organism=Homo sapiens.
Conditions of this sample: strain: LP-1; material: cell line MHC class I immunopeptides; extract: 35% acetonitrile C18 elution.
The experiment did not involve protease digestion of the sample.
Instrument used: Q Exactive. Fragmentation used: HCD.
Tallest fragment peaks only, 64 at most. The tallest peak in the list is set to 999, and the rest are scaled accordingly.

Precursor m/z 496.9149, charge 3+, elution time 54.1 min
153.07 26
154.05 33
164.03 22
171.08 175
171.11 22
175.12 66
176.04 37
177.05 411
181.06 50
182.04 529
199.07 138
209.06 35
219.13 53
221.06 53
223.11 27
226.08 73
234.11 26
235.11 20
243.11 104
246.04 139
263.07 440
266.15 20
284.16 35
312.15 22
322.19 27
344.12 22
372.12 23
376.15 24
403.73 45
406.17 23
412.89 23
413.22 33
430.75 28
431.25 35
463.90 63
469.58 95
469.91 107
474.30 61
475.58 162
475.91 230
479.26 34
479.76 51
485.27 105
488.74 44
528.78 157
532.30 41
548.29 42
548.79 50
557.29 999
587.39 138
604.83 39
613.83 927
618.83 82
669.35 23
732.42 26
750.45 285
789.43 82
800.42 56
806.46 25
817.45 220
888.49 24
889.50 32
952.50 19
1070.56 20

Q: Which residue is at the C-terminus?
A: Arginine [R].

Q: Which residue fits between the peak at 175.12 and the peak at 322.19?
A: The residue mass of phenylalanine (F) is 147.07, which matches the gap of 147.07.

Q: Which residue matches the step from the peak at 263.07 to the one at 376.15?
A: The residue matching the gap of 113.08 is leucine or isoleucine (L/I), residue mass 113.08.

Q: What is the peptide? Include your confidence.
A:
- DM(+15.99)LGSYGSLARFR: 99%

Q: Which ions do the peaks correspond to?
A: 171.11 -> int(LG), 175.12 -> y1, 199.07 -> b2-CH4SO, 263.07 -> b2, 312.15 -> b3-CH4SO, 322.19 -> y2, 376.15 -> b3, 403.73 -> y7++, 475.58 -> prec-CH4SO+++, 475.91 -> prec-CH4SO+++ iso1, 485.27 -> y8++, 528.78 -> y9++, 532.30 -> y4-NH3, 548.29 -> y10-H2O++, 548.79 -> y10-H2O++ iso1, 557.29 -> y10++, 604.83 -> y11-H2O++, 613.83 -> y11++, 732.42 -> y6-NH3, 789.43 -> y7-NH3, 806.46 -> y7, 952.50 -> y8-NH3
Another precursor seems to contribute: NQYLRVSL, 2+, precursor 496.78. Ions: 219.13 -> y2, 243.11 -> b2, 406.17 -> b3, 474.30 -> y4, 587.39 -> y5, 750.45 -> y6